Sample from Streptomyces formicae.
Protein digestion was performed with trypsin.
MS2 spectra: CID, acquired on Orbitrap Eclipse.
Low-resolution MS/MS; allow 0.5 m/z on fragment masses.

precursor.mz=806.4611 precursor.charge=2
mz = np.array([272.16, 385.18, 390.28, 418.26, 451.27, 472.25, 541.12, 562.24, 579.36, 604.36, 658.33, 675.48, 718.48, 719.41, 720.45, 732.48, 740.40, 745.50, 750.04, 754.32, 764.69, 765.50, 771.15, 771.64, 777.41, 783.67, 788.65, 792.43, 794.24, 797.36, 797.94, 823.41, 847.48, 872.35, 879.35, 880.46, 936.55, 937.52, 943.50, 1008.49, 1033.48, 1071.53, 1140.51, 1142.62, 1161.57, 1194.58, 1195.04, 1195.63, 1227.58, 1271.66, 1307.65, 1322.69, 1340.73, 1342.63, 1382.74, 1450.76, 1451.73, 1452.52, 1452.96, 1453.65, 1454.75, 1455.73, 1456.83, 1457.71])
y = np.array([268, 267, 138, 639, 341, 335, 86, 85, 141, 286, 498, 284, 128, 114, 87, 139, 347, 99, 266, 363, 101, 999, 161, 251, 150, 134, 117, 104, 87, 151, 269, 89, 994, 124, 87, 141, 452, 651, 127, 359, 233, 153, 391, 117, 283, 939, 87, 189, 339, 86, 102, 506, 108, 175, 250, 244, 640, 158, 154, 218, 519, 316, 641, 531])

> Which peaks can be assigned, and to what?
451.27 is y1 +K[TMTpro]; 579.36 is y2 +Q; 765.50 is y3 +W; 880.46 is y4 +D; 937.52 is y5 +G; 1008.49 is y6 +A; 1194.58 is y7 +W; 418.26 is b1 +[TMTpro]-L; 604.36 is b2 +W; 675.48 is b3 +A; 732.48 is b4 +G; 847.48 is b5 +D; 1033.48 is b6 +W; 1161.57 is b7 +Q; 562.24 is y2-NH3; 390.28 is a1; 797.36 is precursor-H2O 2+

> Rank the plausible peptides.
[TMTpro]-LWAGDWQK[TMTpro], almost certain, 99%

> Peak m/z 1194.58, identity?
m/z 1194.58 is identified as y7, representing the last 7 residues (WAGDWQK), charge 1+.